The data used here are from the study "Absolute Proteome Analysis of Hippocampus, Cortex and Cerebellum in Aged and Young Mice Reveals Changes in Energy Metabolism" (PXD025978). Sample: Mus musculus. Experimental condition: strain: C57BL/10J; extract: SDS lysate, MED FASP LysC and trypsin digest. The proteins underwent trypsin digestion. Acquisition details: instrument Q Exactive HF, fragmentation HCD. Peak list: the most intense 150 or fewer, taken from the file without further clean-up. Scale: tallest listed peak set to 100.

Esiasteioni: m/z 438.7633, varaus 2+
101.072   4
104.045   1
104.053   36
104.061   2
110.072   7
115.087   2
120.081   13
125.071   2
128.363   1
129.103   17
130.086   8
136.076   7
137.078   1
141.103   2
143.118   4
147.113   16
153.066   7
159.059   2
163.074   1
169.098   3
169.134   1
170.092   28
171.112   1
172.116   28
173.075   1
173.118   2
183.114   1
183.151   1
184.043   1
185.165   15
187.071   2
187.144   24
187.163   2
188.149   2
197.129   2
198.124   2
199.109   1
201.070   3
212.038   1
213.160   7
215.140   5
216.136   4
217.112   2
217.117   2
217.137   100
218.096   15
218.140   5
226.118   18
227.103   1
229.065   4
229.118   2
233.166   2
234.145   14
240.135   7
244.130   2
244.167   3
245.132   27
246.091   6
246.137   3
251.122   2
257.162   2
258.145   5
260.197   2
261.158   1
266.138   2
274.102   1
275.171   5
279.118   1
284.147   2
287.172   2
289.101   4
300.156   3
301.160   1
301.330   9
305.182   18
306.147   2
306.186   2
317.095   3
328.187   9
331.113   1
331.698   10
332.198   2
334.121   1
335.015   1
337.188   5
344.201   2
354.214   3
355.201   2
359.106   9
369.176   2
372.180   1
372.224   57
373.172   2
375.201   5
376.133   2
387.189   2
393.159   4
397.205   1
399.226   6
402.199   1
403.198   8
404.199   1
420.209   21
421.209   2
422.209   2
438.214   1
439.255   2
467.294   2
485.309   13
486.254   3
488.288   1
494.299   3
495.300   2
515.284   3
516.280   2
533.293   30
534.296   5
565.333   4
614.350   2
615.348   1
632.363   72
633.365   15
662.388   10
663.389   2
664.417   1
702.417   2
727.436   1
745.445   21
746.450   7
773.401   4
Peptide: TLPAAYIK [90%]
Modified residues: none | Elemental formula: C42H69N9O11 | Explained intensity: 13% | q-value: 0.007 | Source protein: Regulating synaptic membrane exocytosis protein 4 (Rims4, P60191) | Position in protein: 148-155 | Taxon: Mus musculus | Observed mass: 875.512 Da
Matched peaks: 147.113 y1 +K, 260.197 y2 +I, 494.299 y4 +AY, 565.333 y5 +A, 662.388 y6 +P, 331.698 y6++, 215.140 b2 +TL, 129.103 y1-H2O, 130.086 y1-NH3, 197.129 b2-H2O, 187.144 a2, 136.076 imm(Y), 137.078 imm(Y) iso1, 188.149 a2 iso1, 332.198 y6++ iso1, 495.300 y4 iso1, 663.389 y6 iso1
Probably co-isolated: MLVIDASK, charge 2, m/z 438.75; its peaks: 234.145 y2, 245.132 b2, 305.182 y3, 344.201 b3, 420.209 y4, 533.293 y5, 632.363 y6, 745.445 y7